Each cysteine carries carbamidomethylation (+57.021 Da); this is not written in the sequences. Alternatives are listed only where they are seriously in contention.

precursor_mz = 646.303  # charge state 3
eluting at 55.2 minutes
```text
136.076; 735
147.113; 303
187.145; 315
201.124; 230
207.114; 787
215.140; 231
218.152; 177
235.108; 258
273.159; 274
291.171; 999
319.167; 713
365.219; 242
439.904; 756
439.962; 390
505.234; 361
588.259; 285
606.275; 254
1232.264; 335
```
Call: (+42.01)-IYADTFGDINYQEFAK
ID confidence: uncertain, 40%
Neutral mass: 1935.887 Da
Ions assigned: 147.113 [y(1)], 218.152 [y(2)], 365.219 [y(3)], 319.167 [b(2)], 505.234 [b(4)], 606.275 [b(5)], 201.124 [y(2)-NH3], 588.259 [b(5)-H2O], 291.171 [a(2)], 207.114 [YA-CO internal], 235.108 [YA internal], 136.076 [Imm-Y]

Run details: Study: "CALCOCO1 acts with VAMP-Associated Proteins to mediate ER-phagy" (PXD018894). The sample originates from Homo sapiens. Sample conditions: strain: Flp-In T-REx HEK293; material: cell lysate; genotype: stable expression of EGFP-CALCOCO1; treatment: bait: EGFP-CALCOCO1; extract: GFP immunoprecipitate. Digestion: trypsin. Measured on Q Exactive (HCD).